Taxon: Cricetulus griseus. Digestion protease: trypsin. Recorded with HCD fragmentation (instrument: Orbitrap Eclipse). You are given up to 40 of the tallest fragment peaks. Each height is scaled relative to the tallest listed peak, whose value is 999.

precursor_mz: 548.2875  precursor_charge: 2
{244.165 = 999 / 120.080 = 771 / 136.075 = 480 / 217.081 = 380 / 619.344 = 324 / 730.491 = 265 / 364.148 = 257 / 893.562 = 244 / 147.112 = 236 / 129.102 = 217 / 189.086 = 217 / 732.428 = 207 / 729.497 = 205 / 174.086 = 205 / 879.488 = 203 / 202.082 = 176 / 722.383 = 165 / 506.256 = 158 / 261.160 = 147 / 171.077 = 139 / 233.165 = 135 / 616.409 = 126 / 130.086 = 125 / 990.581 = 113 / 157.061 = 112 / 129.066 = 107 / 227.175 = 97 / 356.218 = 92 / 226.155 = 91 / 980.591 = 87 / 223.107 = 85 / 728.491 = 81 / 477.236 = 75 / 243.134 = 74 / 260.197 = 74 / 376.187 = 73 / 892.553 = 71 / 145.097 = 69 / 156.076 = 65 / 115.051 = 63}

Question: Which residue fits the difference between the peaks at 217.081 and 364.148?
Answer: The gap comes to 147.067. The residue that fits is phenylalanine (F), residue mass 147.068.

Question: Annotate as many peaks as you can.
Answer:
147.11,y1
244.17,y2
506.26,y4
619.34,y5
732.43,y6
879.49,y7
217.08,b2
364.15,b3
477.24,b4
129.10,y1-H2O
130.09,y1-NH3
226.16,y2-H2O
189.09,a2
227.18,internal-LI
233.17,internal-FL-CO
261.16,internal-FL
376.19,internal-DFL
120.08,immonium F

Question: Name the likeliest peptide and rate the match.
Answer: TDFLIFDPK (firm, 99%)

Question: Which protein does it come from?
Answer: Heparanase (Hpse, A0A061INU8), residues 94 to 102 (not unique: other genes encoding it, 1).

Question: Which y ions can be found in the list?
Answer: y1, y2, y4, y5, y6 and y7.